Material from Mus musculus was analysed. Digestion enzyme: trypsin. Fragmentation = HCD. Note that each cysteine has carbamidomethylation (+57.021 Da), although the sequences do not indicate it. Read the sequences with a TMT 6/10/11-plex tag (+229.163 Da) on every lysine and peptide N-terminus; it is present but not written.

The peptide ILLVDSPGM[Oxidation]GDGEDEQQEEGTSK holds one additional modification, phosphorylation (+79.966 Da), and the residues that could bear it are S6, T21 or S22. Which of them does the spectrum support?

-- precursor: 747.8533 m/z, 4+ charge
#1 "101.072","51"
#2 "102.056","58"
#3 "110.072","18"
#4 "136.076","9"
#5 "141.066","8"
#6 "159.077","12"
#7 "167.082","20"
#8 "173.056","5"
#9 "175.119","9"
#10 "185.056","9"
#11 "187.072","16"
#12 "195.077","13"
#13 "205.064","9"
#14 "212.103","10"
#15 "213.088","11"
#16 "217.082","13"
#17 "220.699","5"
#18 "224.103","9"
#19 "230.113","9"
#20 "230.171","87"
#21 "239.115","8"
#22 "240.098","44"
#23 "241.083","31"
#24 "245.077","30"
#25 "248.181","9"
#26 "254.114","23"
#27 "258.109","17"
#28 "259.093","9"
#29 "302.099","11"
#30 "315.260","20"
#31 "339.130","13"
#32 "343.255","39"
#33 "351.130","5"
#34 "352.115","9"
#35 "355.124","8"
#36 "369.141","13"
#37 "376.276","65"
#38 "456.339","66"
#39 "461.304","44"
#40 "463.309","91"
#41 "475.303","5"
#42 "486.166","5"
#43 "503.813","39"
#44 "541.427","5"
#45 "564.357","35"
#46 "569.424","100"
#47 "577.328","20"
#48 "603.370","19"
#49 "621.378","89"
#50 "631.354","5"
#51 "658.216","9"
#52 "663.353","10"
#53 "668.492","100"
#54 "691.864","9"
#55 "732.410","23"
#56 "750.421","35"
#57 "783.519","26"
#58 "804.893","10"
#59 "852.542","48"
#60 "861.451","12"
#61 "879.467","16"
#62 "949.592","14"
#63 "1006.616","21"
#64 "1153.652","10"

For y3+ at 564.357, y4+ at 621.378 and y5+ at 750.421, S6 gives a match and placement on T21 gives none. The fragment evidence, y2+ at 463.309, y4+ at 621.378 and y5+ at 750.421, agrees with S6 but not with S22. Position of the modification: S6. Written out: ILLVDS[Phospho]PGM[Oxidation]GDGEDEQQEEGTSK.

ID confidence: 0.99
Interpreted peaks:
  101.07 imm Q
  102.06 imm E
  141.07 internal GT-H2O
  159.08 internal GT
  173.06 internal GD
  187.07 internal GE
  205.06 internal GM[Oxidation]
  217.08 internal ED-CO
  230.11 internal EQ-CO
  230.17 tag ion
  240.10 internal EQ-H2O
  241.08 internal EE-H2O
  245.08 internal ED
  258.11 internal EQ
  259.09 internal EE
  302.10 internal DGE
  315.26 a1+
  343.26 b1+
  376.28 y1+
  456.34 b2+
  463.31 y2+
  541.43 a3+
  564.36 y3+
  569.42 b3+
  603.37 y4-H2O+
  621.38 y4+
  668.49 b4+
  732.41 y5-H2O+
  750.42 y5+
  783.52 b5+
  852.54 b6-H3PO4+
  861.45 y6-H2O+
  879.47 y6+
  949.59 b7-H3PO4+
  1006.62 b8-H3PO4+
  1153.65 b9-H3PO4+